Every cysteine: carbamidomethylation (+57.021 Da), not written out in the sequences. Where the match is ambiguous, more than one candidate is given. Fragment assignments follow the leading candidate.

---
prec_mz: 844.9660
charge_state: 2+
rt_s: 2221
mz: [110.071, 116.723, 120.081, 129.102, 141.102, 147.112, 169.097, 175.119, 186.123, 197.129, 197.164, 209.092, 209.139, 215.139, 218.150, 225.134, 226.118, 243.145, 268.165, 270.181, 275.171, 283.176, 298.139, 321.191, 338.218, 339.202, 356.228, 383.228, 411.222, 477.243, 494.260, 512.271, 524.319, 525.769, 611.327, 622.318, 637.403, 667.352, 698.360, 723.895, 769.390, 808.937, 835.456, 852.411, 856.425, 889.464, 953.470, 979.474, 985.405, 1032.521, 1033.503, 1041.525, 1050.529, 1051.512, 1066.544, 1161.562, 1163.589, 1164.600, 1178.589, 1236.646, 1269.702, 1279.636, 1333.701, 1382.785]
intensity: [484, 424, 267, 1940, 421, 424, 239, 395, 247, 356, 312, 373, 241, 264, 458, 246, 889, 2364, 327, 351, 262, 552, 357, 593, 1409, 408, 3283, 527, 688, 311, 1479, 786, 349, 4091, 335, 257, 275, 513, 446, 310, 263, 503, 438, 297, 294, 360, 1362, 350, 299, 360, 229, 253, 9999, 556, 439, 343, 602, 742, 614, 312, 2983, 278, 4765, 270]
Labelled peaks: [(147.11, "y1 +K"), (218.15, "y2 +A"), (275.17, "y3 +G"), (852.41, "y8"), (1066.54, "y10 +IT"), (1236.65, "y12 +GL"), (1333.70, "y13 +P"), (667.35, "y13²⁺"), (723.90, "y14²⁺ +L"), (243.15, "b2 +NK"), (356.23, "b3 +L"), (129.10, "y1-H2O"), (889.46, "y9-CH4SO"), (1269.70, "y13-CH4SO"), (1382.79, "y14-CH4SO"), (225.13, "b2-H2O"), (226.12, "b2-NH3"), (338.22, "b3-H2O"), (339.20, "b3-NH3"), (268.17, "internal LPG")]
Rank 1: NKLPGLITSM[Oxidation]ETIGAK [near certain, 99%]
Mods: oxidation on M10
Molecular formula: C73H129N19O24S
Bond coverage: 8 of 15
Protein match: Exocyst complex component 7 (EXOC7, Q9UPT5)
Location: 459-474
Organism: Homo sapiens
Stretches of unproven order: N1-K2, G5-L6, I7-T8, S9-I13

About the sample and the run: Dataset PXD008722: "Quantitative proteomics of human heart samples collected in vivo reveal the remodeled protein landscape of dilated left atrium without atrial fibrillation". Sample source (organism): Homo sapiens. Sample details: material: right atrium biopsy; clinical group: mitral valve regurgitation; fraction: 11. Digestion: trypsin. Spectra were acquired by HCD fragmentation; the instrument was Q Exactive.